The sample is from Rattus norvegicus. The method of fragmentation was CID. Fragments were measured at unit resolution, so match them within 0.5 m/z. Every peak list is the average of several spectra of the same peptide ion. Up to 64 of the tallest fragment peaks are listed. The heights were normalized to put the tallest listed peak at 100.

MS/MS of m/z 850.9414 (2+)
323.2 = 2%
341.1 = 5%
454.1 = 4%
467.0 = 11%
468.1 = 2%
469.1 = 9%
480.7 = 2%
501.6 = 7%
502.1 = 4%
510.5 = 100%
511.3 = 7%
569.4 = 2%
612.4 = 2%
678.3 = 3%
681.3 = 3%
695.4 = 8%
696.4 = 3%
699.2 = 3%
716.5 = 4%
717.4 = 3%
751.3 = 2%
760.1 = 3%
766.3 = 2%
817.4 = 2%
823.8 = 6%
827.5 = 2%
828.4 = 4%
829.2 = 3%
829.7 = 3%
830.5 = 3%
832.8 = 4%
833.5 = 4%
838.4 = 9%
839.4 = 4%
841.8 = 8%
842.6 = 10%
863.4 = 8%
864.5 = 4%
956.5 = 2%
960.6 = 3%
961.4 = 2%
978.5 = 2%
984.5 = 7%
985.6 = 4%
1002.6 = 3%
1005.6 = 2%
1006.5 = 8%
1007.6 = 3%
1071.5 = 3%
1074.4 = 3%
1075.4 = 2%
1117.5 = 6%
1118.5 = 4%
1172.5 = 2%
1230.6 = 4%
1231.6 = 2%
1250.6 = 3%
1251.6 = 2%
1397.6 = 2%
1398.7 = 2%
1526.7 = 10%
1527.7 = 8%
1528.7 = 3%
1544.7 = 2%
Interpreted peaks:
  341.1 b4
  454.1 b5
  510.5 y8++
  678.3 y5-NH3
  695.4 y5
  696.4 y5 isotope
  716.5 y12++
  760.1 y13++
  766.3 y6
  838.4 b8
  839.4 b8 isotope
  842.6 prec-NH3++
  863.4 y7
  864.5 y7 isotope
  1006.5 b10
  1007.6 b10 isotope
  1117.5 y9-NH3
  1118.5 y9-NH3 isotope
  1230.6 y10-NH3
  1231.6 y10-NH3 isotope
  1250.6 b12
  1251.6 b12 isotope
  1397.6 b13
  1398.7 b13 isotope
  1526.7 b14
  1527.7 b14 isotope
Sequences that fit:
1. Q[-17.0265]ASALIDRPAPFFER, probability 99%
PTMs: cyclisation to pyroglutamate on Q1; Calculated monoisotopic mass: 1699.8682 Da; Intensity explained: 62%; Protein match: Band 4.1-like protein 1 (Epb41l1, Q9WTP0); Position in protein: 405-419; Taxon: Rattus norvegicus